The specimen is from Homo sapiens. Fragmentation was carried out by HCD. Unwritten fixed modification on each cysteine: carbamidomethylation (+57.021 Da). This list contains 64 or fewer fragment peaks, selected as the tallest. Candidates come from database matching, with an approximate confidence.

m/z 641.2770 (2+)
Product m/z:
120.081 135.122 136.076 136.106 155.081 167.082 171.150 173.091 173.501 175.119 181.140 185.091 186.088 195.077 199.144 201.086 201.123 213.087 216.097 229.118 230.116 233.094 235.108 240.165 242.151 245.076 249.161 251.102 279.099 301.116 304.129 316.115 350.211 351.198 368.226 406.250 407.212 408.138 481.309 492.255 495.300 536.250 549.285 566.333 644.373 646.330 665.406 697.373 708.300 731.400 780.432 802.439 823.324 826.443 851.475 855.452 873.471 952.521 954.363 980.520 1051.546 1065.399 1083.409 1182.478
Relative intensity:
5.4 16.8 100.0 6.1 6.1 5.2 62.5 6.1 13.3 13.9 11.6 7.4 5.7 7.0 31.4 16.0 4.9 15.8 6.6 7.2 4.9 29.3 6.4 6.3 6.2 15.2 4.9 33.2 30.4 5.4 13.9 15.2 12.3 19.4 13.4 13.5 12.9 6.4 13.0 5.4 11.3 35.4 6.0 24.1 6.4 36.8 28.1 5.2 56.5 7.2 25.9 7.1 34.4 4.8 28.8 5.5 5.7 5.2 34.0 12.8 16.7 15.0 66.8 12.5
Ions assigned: {"y1": 175.12, "y3": 407.21, "y4": 536.25, "y6": 708.30, "y7": 823.32, "y8": 954.36, "y9": 1083.41, "y10": 1182.48, "b2": 199.14, "y9-H2O": 1065.40, "a2": 171.15}
Sequence: VVEMDGDEMTR, probability 99%
Mods: none
Elemental formula: C50H84N14O21S2
Source protein: Isocitrate dehydrogenase [NADP], mitochondrial (IDH2, P48735)
Location: 50-60
Measured neutral mass: 1280.539 Da